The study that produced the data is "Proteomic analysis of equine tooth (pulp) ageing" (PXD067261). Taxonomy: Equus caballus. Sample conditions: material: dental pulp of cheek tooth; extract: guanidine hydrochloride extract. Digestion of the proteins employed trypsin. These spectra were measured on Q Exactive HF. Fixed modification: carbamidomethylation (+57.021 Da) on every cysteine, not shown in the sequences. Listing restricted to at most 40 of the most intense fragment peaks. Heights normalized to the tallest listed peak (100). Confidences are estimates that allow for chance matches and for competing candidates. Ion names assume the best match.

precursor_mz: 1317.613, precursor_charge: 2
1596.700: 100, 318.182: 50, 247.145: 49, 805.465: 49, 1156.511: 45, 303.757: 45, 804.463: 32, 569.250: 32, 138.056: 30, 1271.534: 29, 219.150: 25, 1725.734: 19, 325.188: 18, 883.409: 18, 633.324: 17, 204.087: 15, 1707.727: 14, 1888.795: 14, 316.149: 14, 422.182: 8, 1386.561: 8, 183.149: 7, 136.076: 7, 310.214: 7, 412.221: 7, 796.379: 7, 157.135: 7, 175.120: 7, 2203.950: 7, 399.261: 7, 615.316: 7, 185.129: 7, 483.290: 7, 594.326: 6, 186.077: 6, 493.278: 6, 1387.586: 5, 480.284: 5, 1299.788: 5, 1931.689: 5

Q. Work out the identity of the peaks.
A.
m/z 175.120: y1 +R
m/z 422.182: y3 +CS
m/z 569.250: y4 +F
m/z 796.379: y6 +QV
m/z 883.409: y7 +S
m/z 1156.511: y10 +GSE
m/z 1271.534: y11 +D
m/z 1386.561: y12 +D
m/z 1596.700: y14 +PI
m/z 1725.734: y15 +E
m/z 1888.795: y16 +Y
m/z 2203.950: y19 +SDL
m/z 247.145: b2 +FV
m/z 318.182: b3 +A
m/z 633.324: b6 +ISD
m/z 1707.727: y15-H2O
m/z 615.316: b6-H2O
m/z 219.150: a2
m/z 157.135: int AI-CO
m/z 185.129: int AI
m/z 316.149: int ISD
m/z 136.076: imm(Y)

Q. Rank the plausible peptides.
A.
#1 FVAISDLYEPIDDGSESQVFCSR (confidence 99%)

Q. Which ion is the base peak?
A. The peak at m/z 1596.700 is assigned to y14, which represents the last 14 residues (PIDDGSESQVFCSR), charge 1+.

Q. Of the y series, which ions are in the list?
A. y1, y3, y4, y6, y7, y10, y11, y12, y14, y15, y16 and y19.